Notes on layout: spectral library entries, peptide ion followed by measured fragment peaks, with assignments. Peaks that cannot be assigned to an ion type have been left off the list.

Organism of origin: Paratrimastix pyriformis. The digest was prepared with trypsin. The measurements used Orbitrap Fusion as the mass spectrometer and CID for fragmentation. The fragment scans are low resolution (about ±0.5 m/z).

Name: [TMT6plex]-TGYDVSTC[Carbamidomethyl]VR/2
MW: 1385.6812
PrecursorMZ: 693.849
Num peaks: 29
274.3 2 y2+
303.2 2 a1+
331.3 5 b1+
388.3 4 b2+
434.2 2 y3+
523.3 4 a3+
535.4 3 y4+
551.3 7 b3+
605.3 2 y5-NH3+
622.2 9 y5+
648.3 15 b4-H2O+
666.3 100 b4+
667.5 6 b4+ M+1
684.9 40 precursor-H2O++
703.4 3 y6-H2O+
721.4 99 y6+
765.4 16 b5+
834.4 3 b6-H2O+
836.3 7 y7+
852.4 9 b6+
935.5 5 b7-H2O+
953.5 6 b7+
999.5 5 y8+
1056.6 20 y9+
1057.7 2 y9+ M+1
1095.6 2 b8-H2O+
1113.7 9 b8+
1184.7 2 a9+
1212.6 8 b9+
Confidence: firm

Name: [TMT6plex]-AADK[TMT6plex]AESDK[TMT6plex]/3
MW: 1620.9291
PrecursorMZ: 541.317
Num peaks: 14
246.2 7 y2++
301.2 5 b1+
376.3 39 y1+
377.3 4 y1+ M+1
422.9 9 b4++
487.3 53 b3+
488.3 4 b3+ M+1
522.9 40 b6++
535.3 29 precursor-H2O+++
568.4 100 y6++
578.4 18 y3+
623.9 68 b8++
661.3 19 y8++
778.5 5 y5+
Confidence: firm

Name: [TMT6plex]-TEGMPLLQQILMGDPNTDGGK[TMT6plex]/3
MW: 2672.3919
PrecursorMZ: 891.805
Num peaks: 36
376.4 5 y1+
433.3 3 y2+
459.5 20 y7++
490.4 11 y3+
545.4 3 y9++
605.3 4 y4+
614.5 22 b9++
648.3 10 b4+
667.5 5 y11++
671.2 100 b10++
706.4 4 y5+
727.6 88 b11++
787.9 3 y13++
792.9 16 b12++
820.4 4 y6+
821.5 17 b13++
858.4 9 b6+
859.5 4 b6+ M+1
878.9 4 b14++
917.5 33 y7+
918.6 15 y7+ M+1
971.7 10 b7+
972.5 6 b7+ M+1
1032.5 14 y8+
1035.3 4 b17++
1089.6 43 y9+
1090.6 24 y9+ M+1
1099.8 9 b8+
1100.8 4 b8+ M+1
1220.8 12 y10+
1221.6 5 y10+ M+1
1227.7 4 b9+
1333.8 4 y11+
1340.9 5 b10+
1757.2 6 b14+
1758.0 6 b14+ M+1
Confidence: firm

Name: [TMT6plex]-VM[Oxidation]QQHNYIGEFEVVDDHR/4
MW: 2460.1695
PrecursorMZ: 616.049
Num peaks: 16
312.2 64 y2+
370.9 29 y6++
427.2 26 y3+
428.3 6 y3+ M+1
492.3 19 b6++
542.3 95 y4+
543.3 33 y4+ M+1
574.0 57 b7++
630.8 68 b8++
641.3 100 y5+
659.2 45 b9++
722.4 7 y6-H2O+
732.4 7 b4+
740.4 61 y6+
797.1 83 b11++ or y13++
911.2 57 b13++
Confidence: firm